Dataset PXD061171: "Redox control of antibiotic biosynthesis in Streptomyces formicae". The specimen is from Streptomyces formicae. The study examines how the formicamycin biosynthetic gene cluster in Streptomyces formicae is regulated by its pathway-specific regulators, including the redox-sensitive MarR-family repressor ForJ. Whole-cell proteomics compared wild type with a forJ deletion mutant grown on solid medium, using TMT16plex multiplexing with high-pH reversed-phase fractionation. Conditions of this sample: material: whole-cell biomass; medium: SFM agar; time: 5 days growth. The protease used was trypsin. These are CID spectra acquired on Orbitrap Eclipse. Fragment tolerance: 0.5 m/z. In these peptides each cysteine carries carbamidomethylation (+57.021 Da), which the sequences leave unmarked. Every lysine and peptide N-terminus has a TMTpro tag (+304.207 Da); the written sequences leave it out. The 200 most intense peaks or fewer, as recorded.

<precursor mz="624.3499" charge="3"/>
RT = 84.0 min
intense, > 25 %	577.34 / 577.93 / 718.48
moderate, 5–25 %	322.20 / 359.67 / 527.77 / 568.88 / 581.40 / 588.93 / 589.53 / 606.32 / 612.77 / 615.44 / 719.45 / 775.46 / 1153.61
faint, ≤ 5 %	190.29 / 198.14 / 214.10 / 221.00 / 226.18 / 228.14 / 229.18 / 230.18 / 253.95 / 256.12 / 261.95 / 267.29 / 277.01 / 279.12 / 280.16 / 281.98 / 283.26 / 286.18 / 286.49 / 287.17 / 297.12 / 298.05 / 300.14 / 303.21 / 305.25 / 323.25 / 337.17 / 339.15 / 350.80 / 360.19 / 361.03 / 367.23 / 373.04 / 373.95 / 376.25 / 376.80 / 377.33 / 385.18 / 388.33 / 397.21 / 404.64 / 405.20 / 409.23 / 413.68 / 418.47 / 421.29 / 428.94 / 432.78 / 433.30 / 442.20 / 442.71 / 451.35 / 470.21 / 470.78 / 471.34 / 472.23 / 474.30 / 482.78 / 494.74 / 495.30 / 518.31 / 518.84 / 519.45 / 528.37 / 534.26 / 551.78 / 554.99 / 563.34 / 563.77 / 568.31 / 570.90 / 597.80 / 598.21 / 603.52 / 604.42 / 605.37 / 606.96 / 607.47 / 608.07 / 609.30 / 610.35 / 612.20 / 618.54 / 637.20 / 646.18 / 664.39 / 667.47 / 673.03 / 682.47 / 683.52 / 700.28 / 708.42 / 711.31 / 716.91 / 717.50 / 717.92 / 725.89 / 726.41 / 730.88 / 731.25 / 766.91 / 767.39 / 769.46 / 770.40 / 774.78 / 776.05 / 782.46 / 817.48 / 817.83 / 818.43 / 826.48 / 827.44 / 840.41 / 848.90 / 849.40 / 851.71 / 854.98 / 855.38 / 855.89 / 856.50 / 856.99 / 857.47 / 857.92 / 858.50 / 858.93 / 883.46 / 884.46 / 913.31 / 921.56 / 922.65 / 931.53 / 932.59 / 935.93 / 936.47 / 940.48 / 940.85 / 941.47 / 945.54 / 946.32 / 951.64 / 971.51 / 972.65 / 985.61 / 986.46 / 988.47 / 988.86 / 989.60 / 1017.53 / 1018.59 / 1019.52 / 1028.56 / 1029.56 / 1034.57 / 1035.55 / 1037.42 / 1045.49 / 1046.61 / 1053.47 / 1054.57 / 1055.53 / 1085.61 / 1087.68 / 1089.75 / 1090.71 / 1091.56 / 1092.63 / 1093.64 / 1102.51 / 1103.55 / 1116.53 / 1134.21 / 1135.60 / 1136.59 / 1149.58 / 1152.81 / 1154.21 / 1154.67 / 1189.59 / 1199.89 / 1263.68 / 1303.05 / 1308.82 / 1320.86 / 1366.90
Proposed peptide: LYTSGGGNVPSLVFR
Probability correct: 99%
Elemental formula: C79[13C]7H136N20[15N]2O24
Theoretical neutral mass: 1870.0273 Da
Error: +0.3 ppm
Share of listed intensity explained: 55%
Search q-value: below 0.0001
Neutral mass: 1870.028 Da
Residues the ladder does not order: L1-Y2, P10-S11, F14-R15
Explained peaks: 322.20 y(2), 359.67 y(6)++, 421.29 y(3), 470.78 b(7)++, 518.84 b(8)-H2O++, 527.77 b(8)++, 534.26 y(4), 551.78 y(11)++, 563.34 b(2)-H2O, 568.31 b(9)-H2O++, 577.34 b(9)++, 581.40 b(2), 682.47 b(3), 683.52 b(3) iso1, 716.91 b(12)-H2O++, 718.48 y(6), 719.45 y(6) iso1, 769.46 b(4), 770.40 b(4) iso1, 775.46 b(13)++, 817.48 y(7), 1054.57 b(8), 1055.53 b(8) iso1, 1153.61 b(9)